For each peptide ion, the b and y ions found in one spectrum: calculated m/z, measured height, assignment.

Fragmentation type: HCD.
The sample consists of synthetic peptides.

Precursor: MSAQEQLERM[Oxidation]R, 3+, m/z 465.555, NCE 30
175.119 51 y1
219.080 76 b2
322.154 5 y2
360.695 7 y5++
424.724 48 y6++
478.255 26 y3
489.245 91 y7++
553.275 169 y8++
588.793 466 y9++
632.309 999 y10++

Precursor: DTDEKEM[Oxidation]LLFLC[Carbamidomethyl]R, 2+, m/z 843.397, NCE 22
175.119 240 y1
217.082 39 b2
332.109 107 b3
335.150 370 y2
433.166 60 b7++
448.234 524 y3
461.151 350 b4
589.246 94 b5
595.302 814 y4
613.325 455 y9++
677.846 999 y10++
708.386 341 y5
718.289 240 b6
735.360 452 y11++
785.884 971 y12++
821.470 246 y6
865.324 140 b7
968.506 264 y7
978.408 146 b8
1091.493 293 b9
1097.548 435 y8
1225.643 51 y9
1238.561 149 b10
1351.645 68 b11

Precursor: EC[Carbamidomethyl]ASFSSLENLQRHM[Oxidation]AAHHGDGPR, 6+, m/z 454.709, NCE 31
165.100 23 y3++
175.119 169 y1
272.172 68 y2
290.081 263 b2
319.654 854 y6++
329.193 999 y3
361.118 210 b3
388.183 183 y7++
423.702 45 y8++
444.220 120 y4
448.150 320 b4
453.215 147 y12+++
459.220 111 y9++
495.901 276 y13+++
501.242 891 y5
532.738 117 y10++
533.595 242 y14+++
571.610 587 y15+++
595.218 56 b5
614.624 933 y16+++
638.300 418 y6
652.319 270 y17+++
681.329 80 y18+++
775.359 101 y7

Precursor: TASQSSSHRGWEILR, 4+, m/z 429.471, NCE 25
173.092 251 b2
175.119 86 y1
260.124 20 b3
288.203 31 y2
401.287 50 y3
414.223 34 y10+++
443.234 72 y11+++
465.269 22 y7++
485.920 64 y12+++
514.931 845 y13+++
533.799 82 y8++
538.610 341 y14+++
577.315 188 y9++
620.831 264 y10++
664.347 999 y11++
728.376 80 y12++
771.892 29 y13++

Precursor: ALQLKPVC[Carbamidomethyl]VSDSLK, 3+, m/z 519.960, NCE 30
147.113 510 y1
185.128 670 b2
260.197 137 y2
313.187 128 b3
347.229 160 y3
462.256 115 y4
502.758 315 y9++
549.288 351 y5
566.805 468 y10++
623.347 398 y11++
648.356 299 y6
687.376 826 y12++
808.387 233 y7
1004.508 999 y9
1132.603 78 y10

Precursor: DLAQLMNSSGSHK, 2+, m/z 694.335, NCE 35
147.113 386 y1
229.118 999 b2
284.172 191 y2
300.155 418 b3
371.204 55 y3
428.214 358 b4
428.225 358 y4
515.257 165 y5
541.298 133 b5
544.761 32 y10++
580.280 70 y11++
602.289 268 y6
716.332 463 y7
847.373 753 y8
960.445 557 b9
960.457 557 y9
1088.515 100 y10
1159.552 129 y11

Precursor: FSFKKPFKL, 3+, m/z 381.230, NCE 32
132.102 183 y1
235.108 316 b2
252.663 143 y4++
260.197 829 y2
380.758 133 y6++
407.265 263 y3
454.292 148 y7++
497.808 395 y8++
504.318 999 y4
510.271 17 b4
632.413 529 y5
638.366 32 b5
735.419 100 b6
760.508 368 y6
907.576 14 y7

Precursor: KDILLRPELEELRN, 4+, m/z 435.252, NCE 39
133.061 381 y1
201.627 39 y3++
244.129 292 b2
289.162 520 y2
357.213 420 b3
370.245 189 b6++
402.246 999 y3
403.240 172 b10+++
418.771 83 b7++
470.297 148 b4
483.293 660 b8++
531.289 959 y4
539.835 108 b9++
583.381 50 b5
634.852 26 y10++
660.331 207 y5
739.482 66 b6
965.578 198 b8

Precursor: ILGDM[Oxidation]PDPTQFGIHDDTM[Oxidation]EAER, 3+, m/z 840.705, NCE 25
175.119 7 y1
227.175 113 b2
284.197 11 b3
399.224 56 b4
434.179 8 y7++
546.259 105 b5
560.222 47 y9++
616.764 9 y10++
645.275 22 y11++
718.809 43 y12++
752.324 15 y6
758.339 34 b7
769.869 8 b14++
881.889 453 y15++
939.402 49 y16++
956.439 48 b9
982.378 40 y8
987.929 999 y17++
1061.446 130 y18++
1084.498 8 b10
1118.960 52 y19++
1119.437 66 y9
1147.470 383 y20++
1204.012 10 y21++
1289.543 31 y11

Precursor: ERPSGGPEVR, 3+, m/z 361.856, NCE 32
175.119 408 y1
202.119 13 y3++
250.645 824 y4++
264.132 13 b5++
274.187 901 y2
279.156 48 y5++
286.151 253 b2
292.643 26 b6++
403.230 999 y3
470.236 71 b4
477.759 15 y9++
500.283 564 y4
527.257 252 b5
557.304 174 y5
584.279 623 b6
614.326 67 y6
701.358 64 y7

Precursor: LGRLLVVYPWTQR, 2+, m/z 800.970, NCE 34
171.113 92 b2
175.119 995 y1
303.178 123 y2
327.214 704 b3
440.298 80 b4
457.795 89 b8++
553.382 216 b5
652.450 298 b6
687.357 588 y5
715.917 90 y11++
744.428 121 y12++
751.519 588 b7
850.421 687 y6
914.582 999 b8
949.489 850 y7
1048.557 680 y8
1161.641 617 y9
1197.714 177 b10
1274.726 639 y10
1426.821 227 b12